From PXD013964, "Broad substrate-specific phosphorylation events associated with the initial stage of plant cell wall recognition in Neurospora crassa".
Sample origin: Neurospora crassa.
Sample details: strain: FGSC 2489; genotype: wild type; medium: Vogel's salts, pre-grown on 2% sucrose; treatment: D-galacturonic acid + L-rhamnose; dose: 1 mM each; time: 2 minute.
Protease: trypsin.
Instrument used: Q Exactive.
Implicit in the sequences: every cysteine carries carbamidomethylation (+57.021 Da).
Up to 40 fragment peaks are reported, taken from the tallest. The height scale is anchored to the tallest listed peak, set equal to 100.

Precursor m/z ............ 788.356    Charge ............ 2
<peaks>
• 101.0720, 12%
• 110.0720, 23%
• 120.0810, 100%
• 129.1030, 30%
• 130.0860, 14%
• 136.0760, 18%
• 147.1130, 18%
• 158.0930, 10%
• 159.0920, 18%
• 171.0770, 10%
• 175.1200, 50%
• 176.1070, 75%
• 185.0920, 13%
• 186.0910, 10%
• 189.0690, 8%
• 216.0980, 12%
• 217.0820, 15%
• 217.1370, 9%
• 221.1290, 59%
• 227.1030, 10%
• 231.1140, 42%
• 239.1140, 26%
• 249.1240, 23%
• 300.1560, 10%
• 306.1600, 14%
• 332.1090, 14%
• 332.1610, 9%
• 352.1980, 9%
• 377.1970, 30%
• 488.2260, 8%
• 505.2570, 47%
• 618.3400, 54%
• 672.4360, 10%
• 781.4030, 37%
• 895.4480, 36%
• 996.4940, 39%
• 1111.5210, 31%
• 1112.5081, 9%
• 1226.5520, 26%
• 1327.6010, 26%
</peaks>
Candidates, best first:
1) FTTDDTNYIQAMR, 99%
Chemical formula: C67H102N18O24S | Calculated mass: 1574.7035 Da | Share of listed intensity explained: 70% | Cleavages seen: 11 of 12 | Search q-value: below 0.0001 | Taxon: Neurospora crassa | Residues the ladder does not order: F1-T2
Labelled peaks: 175.1200 y1 +R, 306.1600 y2 +M, 377.1970 y3 +A, 505.2570 y4 +Q, 618.3400 y5 +I, 781.4030 y6 +Y, 895.4480 y7 +N, 996.4940 y8 +T, 1111.5210 y9 +D, 1226.5520 y10 +D, 1327.6010 y11 +T, 249.1240 b2 +FT, 158.0930 y1-NH3, 488.2260 y4-NH3, 231.1140 b2-H2O, 332.1610 b3-H2O, 221.1290 a2, 216.0980 int. TN, 217.0820 int. TD, 332.1090 int. TDD, 101.0720 imm. Q, 120.0810 imm. F, 136.0760 imm. Y